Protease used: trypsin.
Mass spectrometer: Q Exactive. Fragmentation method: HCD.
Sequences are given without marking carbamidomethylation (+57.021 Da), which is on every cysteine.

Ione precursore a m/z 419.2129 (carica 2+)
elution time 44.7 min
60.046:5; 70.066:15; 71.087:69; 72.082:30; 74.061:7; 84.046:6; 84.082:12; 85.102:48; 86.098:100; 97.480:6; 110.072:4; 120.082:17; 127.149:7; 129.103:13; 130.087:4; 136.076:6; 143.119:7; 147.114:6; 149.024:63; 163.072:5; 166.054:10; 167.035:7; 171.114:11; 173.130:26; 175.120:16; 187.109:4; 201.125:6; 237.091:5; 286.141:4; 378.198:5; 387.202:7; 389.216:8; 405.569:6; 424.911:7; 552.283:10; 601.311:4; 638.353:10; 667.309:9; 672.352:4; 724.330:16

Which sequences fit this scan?
LGDYVDR (99%)

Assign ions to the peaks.
72.082	imm(V)
86.098	imm(L/I)
136.076	imm(Y)
143.119	a2
171.114	b2
175.120	y1
286.141	b3
389.216	y3
552.283	y4
667.309	y5
724.330	y6